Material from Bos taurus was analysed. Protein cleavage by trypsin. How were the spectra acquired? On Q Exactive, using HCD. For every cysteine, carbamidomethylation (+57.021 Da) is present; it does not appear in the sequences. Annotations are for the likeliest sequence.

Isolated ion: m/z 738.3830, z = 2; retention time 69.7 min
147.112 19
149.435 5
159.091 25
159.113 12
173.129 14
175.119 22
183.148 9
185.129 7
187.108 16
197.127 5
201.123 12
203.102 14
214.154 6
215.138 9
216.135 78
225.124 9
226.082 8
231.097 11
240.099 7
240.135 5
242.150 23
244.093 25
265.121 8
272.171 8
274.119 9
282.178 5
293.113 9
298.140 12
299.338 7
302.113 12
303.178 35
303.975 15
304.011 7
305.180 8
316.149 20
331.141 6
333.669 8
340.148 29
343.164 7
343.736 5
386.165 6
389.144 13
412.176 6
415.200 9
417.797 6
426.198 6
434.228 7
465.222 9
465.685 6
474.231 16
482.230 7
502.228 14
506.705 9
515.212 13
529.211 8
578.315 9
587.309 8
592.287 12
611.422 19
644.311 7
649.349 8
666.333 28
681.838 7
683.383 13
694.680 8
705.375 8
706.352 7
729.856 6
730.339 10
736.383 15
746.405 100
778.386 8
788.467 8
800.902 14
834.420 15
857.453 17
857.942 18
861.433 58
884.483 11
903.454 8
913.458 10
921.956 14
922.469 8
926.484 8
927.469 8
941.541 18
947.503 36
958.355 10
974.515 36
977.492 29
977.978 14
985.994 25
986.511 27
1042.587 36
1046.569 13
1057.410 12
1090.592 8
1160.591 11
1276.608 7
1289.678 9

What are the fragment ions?
147.112 (y1), 305.180 (y3), 434.228 (y4), 592.287 (y6), 705.375 (y7), 834.420 (y8), 947.503 (y9), 1046.569 (y10), 187.108 (b2), 884.483 (b8), 216.135 (y2-H2O), 412.176 (b4-H2O), 159.113 (a2)

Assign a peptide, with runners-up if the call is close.
* SVDQVLELSAEASK, 0.99